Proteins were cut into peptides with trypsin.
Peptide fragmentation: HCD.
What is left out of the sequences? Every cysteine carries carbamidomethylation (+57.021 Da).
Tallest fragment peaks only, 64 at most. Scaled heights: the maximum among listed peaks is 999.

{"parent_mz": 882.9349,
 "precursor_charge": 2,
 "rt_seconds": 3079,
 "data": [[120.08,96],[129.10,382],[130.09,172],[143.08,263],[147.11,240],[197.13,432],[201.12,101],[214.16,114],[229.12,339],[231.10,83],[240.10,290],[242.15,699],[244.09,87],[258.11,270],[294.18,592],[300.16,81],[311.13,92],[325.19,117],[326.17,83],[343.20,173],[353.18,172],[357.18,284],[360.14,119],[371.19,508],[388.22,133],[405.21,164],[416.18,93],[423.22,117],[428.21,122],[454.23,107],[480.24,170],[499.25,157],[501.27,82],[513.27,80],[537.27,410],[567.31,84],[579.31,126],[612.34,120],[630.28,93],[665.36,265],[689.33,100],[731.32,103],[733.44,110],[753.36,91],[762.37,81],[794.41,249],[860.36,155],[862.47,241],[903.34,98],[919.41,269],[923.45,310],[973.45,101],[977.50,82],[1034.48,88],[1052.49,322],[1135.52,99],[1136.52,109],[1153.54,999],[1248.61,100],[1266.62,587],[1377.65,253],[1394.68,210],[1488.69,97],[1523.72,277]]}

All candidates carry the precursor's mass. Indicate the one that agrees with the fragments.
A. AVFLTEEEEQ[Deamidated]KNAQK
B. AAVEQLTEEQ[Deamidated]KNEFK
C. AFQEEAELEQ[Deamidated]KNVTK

Option B. In terms of matched b and y ions, the counts are 1 for A, 18 for B and 1 for C.

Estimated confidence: 99%
Identified fragments: 120.08 -> imm. F, 129.10 -> y1-H2O, 130.09 -> y1-NH3, 143.08 -> b2, 147.11 -> y1, 201.12 -> internal VE-CO, 214.16 -> a3, 229.12 -> internal VE, 231.10 -> internal TE, 240.10 -> internal EQ-H2O, 242.15 -> b3, 244.09 -> internal NE, 258.11 -> internal EQ, 294.18 -> y2, 300.16 -> internal AVE, 343.20 -> a4, 353.18 -> b4-H2O, 357.18 -> internal VEQ, 360.14 -> internal TEE, 371.19 -> b4, 405.21 -> y3-H2O, 423.22 -> y3, 428.21 -> internal AVEQ, 499.25 -> b5, 537.27 -> y4, 612.34 -> b6, 665.36 -> y5, 689.33 -> y11-NH3²⁺, 753.36 -> y12-H2O²⁺, 762.37 -> y12²⁺, 794.41 -> y6, 923.45 -> y7, 1034.48 -> y8-H2O, 1052.49 -> y8, 1135.52 -> y9-H2O, 1136.52 -> y9-NH3, 1153.54 -> y9, 1248.61 -> y10-H2O, 1266.62 -> y10, 1377.65 -> y11-NH3, 1394.68 -> y11, 1523.72 -> y12